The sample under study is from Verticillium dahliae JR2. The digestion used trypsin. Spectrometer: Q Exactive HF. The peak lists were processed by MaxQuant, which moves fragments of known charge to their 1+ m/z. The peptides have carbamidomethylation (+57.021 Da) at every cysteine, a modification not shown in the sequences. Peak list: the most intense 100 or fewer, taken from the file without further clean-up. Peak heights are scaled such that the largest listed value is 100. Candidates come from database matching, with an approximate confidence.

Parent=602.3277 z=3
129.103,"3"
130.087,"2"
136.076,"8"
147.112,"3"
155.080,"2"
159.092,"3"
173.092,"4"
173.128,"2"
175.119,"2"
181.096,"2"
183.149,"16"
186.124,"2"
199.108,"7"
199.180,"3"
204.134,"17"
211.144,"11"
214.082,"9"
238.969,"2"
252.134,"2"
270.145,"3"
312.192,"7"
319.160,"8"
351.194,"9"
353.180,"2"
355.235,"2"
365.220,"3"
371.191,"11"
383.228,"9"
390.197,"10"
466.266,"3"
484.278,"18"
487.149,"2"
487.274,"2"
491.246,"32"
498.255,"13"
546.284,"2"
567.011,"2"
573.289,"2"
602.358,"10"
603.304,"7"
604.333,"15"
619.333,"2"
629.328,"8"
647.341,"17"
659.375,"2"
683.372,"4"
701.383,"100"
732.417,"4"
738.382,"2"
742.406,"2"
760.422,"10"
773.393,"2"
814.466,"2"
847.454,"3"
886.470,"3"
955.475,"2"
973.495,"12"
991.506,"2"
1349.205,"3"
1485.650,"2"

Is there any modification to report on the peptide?
No, there is none to report.

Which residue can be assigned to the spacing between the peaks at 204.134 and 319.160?
Gap: 115.026 | Match: aspartate (D) | Residue mass: 115.027

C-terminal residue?
Residue: lysine (K).

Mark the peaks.
147.11: y1, 204.13: y2, 319.16: y3, 390.20: y4, 491.25: y5, 604.33: y6, 701.38: y7, 351.19: y7++, 814.47: y8, 199.11: b2, 371.19: b4, 484.28: b5, 647.34: b6, 760.42: b7, 847.45: b8, 991.51: b10, 129.10: y1-H2O, 130.09: y1-NH3, 186.12: y2-H2O, 683.37: y7-H2O, 181.10: b2-H2O, 353.18: b4-H2O, 466.27: b5-H2O, 629.33: b6-H2O, 742.41: b7-H2O, 886.47: b9-H2O, 973.50: b10-H2O, 155.08: internal TA-H2O, 173.09: internal TA, 183.15: internal IP-CO, 211.14: internal IP, 252.13: internal PTA-H2O, 270.15: internal PTA, 312.19: internal PLT, 383.23: internal PTAI, 498.26: internal PLTAD, 659.38: internal PTAIYL, 136.08: immonium Y

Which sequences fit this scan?
  TPTAIYLSGSIPLTADGK (prob. 98%)